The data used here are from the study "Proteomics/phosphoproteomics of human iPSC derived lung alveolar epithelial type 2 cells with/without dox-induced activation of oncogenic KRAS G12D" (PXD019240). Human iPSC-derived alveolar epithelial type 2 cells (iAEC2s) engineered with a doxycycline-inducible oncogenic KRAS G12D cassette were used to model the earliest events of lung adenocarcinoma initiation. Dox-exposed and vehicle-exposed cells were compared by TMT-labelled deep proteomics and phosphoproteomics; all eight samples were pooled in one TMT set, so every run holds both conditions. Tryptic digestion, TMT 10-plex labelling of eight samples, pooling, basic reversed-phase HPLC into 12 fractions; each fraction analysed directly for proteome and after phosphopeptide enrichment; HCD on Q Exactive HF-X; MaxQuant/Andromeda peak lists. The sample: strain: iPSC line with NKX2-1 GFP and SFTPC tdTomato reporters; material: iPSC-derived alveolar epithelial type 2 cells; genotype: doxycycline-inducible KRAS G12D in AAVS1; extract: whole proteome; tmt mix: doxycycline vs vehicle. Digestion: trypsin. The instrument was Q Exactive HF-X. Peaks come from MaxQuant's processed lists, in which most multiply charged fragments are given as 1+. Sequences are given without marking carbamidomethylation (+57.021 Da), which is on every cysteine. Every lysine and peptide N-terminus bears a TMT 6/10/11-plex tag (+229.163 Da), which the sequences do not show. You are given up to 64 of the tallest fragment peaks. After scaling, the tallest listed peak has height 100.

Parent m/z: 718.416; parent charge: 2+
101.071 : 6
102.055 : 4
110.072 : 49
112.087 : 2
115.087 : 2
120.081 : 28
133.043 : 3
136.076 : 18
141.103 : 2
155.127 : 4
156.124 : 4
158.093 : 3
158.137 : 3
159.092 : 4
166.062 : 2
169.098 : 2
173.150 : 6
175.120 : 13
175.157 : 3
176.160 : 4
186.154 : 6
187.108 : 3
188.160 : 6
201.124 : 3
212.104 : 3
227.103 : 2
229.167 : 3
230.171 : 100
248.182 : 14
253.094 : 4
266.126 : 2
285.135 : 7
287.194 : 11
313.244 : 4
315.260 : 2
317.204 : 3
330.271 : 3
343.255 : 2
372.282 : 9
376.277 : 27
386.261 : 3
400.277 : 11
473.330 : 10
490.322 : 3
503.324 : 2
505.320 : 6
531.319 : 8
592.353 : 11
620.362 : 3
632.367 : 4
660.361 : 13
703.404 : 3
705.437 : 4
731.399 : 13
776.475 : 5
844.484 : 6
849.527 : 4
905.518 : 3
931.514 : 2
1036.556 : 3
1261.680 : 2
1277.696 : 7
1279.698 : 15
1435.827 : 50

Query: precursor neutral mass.
Mass (neutral) 1434.817 Da, computed as (m/z − 1.00728) × 2.

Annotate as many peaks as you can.
102.06 -> E immonium, 230.17 -> whole tag, 287.19 -> b1, 372.28 -> a2, 376.28 -> y1, 400.28 -> b2, 503.32 -> a3, 505.32 -> y2, 531.32 -> b3, 592.35 -> y3, 632.37 -> a4, 660.36 -> b4, 703.40 -> a5, 705.44 -> y4, 731.40 -> b5, 776.48 -> y5, 844.48 -> b6, 905.52 -> y6, 931.51 -> b7, 1036.56 -> y7, 1435.83 -> prec

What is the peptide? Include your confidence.
- GLMEAISEK | 0.99

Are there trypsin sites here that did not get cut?
No missed sites.

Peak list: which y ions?
y1, y2, y3, y4, y5, y6 and y7.

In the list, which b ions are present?
b1, b2, b3, b4, b5, b6 and b7.